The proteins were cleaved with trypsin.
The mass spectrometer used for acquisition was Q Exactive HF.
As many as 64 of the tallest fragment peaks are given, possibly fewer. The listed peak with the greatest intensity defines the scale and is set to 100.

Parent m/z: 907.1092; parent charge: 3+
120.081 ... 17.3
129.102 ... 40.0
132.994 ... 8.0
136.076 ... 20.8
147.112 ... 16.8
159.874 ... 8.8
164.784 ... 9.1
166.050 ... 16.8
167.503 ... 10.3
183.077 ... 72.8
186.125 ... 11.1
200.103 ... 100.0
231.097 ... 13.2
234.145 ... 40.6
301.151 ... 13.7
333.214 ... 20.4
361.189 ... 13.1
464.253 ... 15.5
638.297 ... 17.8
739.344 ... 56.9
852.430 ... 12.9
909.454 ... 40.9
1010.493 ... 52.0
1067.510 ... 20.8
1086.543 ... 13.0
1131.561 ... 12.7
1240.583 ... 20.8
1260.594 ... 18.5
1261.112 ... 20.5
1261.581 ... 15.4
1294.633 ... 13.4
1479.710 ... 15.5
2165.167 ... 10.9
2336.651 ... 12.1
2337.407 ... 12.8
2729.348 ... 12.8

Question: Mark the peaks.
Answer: 147.11 is y1 +K, 234.15 is y2 +S, 333.21 is y3 +V, 464.25 is y4 +M, 638.30 is y5 +C(pam), 739.34 is y6 +T, 852.43 is y7 +L, 909.45 is y8 +G, 1010.49 is y9 +T, 1240.58 is y11 +TE, 1067.51 is y18^2, 1260.59 is y22^2, 200.10 is b2 +AQ, 301.15 is b3 +T, 1131.56 is b10, 1294.63 is b11 +Y, 1479.71 is b13 +GQ, 129.10 is y1-18, 183.08 is b2-17, 231.10 is int(TE), 120.08 is imm F, 136.08 is imm Y

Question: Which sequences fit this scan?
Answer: AQTGLDIREFYGQTETGLTC(pam)MVSK
Certainty: 90%

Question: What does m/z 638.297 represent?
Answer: At m/z 638.297 the ion is y5, which denotes the last 5 residues (CMVSK), charge 1+.

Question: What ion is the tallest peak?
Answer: It is b2 at m/z 200.103: the first 2 residues (AQ), charge 1+.